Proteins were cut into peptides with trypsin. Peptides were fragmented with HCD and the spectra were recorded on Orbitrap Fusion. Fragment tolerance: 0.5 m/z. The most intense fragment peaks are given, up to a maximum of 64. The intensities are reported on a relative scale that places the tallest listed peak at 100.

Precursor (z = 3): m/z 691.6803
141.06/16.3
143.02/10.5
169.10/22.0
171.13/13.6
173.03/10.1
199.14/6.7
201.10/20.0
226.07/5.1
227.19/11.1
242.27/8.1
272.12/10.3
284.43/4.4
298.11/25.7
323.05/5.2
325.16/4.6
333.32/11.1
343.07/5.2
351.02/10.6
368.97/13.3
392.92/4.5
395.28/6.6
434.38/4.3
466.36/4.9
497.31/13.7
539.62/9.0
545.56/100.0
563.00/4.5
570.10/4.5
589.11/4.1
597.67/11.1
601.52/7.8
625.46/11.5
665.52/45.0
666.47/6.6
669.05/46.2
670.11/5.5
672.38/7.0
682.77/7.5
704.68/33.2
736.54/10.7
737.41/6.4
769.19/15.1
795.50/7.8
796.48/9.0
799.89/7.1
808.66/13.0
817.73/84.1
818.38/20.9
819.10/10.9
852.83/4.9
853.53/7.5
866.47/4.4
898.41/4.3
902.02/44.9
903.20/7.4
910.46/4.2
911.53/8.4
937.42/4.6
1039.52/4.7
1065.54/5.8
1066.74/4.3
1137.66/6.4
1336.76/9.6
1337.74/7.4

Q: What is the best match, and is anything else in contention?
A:
- EAAPAPEAPSSAEEAPAPKPR | 0.98

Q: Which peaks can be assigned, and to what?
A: 173.03 a2 | 201.10 b2 | 272.12 y2 or b3 | 333.32 y6^2+ | 497.31 y4 | 545.56 y16^3+ | 665.52 y6 | 666.47 y6 13C | 669.05 y13^2+ | 704.68 y14^2+ or b15^2+ | 736.54 y7 | 769.19 y15^2+ | 817.73 y16^2+ | 852.83 y17^2+ | 937.42 y19^2+ | 1065.54 y10 | 1336.76 y13 | 1337.74 y13 13C